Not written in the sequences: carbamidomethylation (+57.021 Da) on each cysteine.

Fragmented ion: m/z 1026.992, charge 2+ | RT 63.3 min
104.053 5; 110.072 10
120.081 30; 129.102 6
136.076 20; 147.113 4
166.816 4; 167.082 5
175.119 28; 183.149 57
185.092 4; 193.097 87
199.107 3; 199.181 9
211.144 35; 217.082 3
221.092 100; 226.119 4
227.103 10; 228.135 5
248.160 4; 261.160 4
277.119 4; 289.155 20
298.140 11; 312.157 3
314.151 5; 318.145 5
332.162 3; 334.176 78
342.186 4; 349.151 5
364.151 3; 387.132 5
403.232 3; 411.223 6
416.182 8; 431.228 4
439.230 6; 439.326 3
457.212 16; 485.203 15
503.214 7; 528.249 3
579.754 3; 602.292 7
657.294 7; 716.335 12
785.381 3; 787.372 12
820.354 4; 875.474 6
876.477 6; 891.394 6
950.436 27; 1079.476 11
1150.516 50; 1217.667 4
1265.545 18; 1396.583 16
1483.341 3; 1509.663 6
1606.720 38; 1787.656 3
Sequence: GYLIPLMDAEYANYYTR [very strong]
Mods: none | Elemental formula: C95H137N21O28S | Monoisotopic mass: 2051.9663 Da | Intensity explained: 72% | Protein's organism: Homo sapiens | Observed mass: 2051.969 Da | Stretches of unproven order: G1-Y2, Y15-T16
Peaks accounted for:
104.053 5 <M immonium>; 110.072 10 <n/a>
120.081 30 <n/a>; 129.102 6 <n/a>
136.076 20 <Y immonium>; 147.113 4 <n/a>
166.816 4 <n/a>; 167.082 5 <n/a>
175.119 28 <y1>; 183.149 57 <internal-IP-CO>
185.092 4 <n/a>; 193.097 87 <a2>
199.107 3 <n/a>; 199.181 9 <n/a>
211.144 35 <internal-IP>; 217.082 3 <n/a>
221.092 100 <b2>; 226.119 4 <n/a>
227.103 10 <n/a>; 228.135 5 <n/a>
248.160 4 <n/a>; 261.160 4 <n/a>
277.119 4 <n/a>; 289.155 20 <n/a>
298.140 11 <n/a>; 312.157 3 <n/a>
314.151 5 <n/a>; 318.145 5 <n/a>
332.162 3 <n/a>; 334.176 78 <b3>
342.186 4 <internal-PLM>; 349.151 5 <internal-YAN>
364.151 3 <internal-AEY>; 387.132 5 <n/a>
403.232 3 <n/a>; 411.223 6 <n/a>
416.182 8 <n/a>; 431.228 4 <n/a>
439.230 6 <y3>; 439.326 3 <n/a>
457.212 16 <internal-PLMD>; 485.203 15 <n/a>
503.214 7 <n/a>; 528.249 3 <internal-PLMDA>
579.754 3 <n/a>; 602.292 7 <y4>
657.294 7 <internal-PLMDAE>; 716.335 12 <y5>
785.381 3 <n/a>; 787.372 12 <y6>
820.354 4 <n/a>; 875.474 6 <n/a>
876.477 6 <n/a>; 891.394 6 <n/a>
950.436 27 <y7>; 1079.476 11 <y8>
1150.516 50 <y9>; 1217.667 4 <n/a>
1265.545 18 <y10>; 1396.583 16 <y11>
1483.341 3 <n/a>; 1509.663 6 <y12>
1606.720 38 <y13>; 1787.656 3 <n/a>

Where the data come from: Sample: Homo sapiens. Sample details: clinical group: histologically normal; time: adult; material: monocytes; extract: basic reversed-phase peptide fractionation; method: basic reversed-phase fractionation, LTQ Orbitrap Velos; fraction: 01. Fragmentation = HCD.